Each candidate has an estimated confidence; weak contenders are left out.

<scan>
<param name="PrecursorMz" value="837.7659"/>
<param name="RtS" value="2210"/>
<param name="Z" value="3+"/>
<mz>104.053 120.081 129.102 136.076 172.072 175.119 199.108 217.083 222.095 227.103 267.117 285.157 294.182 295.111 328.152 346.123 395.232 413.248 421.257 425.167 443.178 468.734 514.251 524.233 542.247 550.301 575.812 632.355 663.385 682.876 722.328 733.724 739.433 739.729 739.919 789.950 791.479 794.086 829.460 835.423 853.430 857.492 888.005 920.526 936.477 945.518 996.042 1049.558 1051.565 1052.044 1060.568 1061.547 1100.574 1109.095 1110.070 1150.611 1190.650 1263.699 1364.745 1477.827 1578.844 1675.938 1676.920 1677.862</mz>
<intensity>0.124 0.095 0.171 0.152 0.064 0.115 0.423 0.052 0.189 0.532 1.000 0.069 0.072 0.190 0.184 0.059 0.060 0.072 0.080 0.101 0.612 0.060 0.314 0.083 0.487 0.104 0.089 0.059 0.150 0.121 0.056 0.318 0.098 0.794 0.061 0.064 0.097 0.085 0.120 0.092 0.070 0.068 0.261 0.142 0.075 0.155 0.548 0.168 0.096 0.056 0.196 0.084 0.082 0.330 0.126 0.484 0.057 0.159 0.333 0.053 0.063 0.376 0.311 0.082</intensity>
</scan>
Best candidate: MYPETDVPTITITEEKLEFVR - 0.50; else MYPETDVPTITITEEKIEFVR - 0.50
Mass alone cannot separate the I and L versions.
What each peak is for the leading candidate: {"immonium M": 104.053, "immonium F": 120.081, "immonium Y": 136.076, "y1": 175.119, "internal PT": 199.108, "internal TD": 217.083, "internal PE": 227.103, "a2": 267.117, "b2": 295.111, "internal PET": 328.152, "internal ETD": 346.123, "y3": 421.257, "internal PETD": 443.178, "internal PETDV": 542.247, "y4": 550.301, "y9 2+": 575.812, "y10 2+": 632.355, "y5": 663.385, "y11 2+": 682.876, "y19 3+": 739.729, "y13 2+": 789.950, "y6": 791.479, "y20 3+": 794.086, "y14-H2O 2+": 829.460, "y15 2+": 888.005, "y7": 920.526, "y16 2+": 945.518, "y17 2+": 996.042, "y8": 1049.558, "y18-H2O 2+": 1051.565, "y18-NH3 2+": 1052.044, "y18 2+": 1060.568, "y19-NH3 2+": 1100.574, "y19 2+": 1109.095, "y9": 1150.611, "y10": 1263.699, "y11": 1364.745, "y12": 1477.827, "y14": 1675.938}

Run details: The study's record names Nitratidesulfovibrio vulgaris str. Hildenborough and Methanococcus maripaludis S2. Sample conditions: treatment: monoculture; material: whole cells; medium: CCMA medium, anaerobic, 37 °C; time: stationary phase. The peptides come from proteins digested with trypsin. Fragmentation: HCD; instrument: Orbitrap Exploris 480.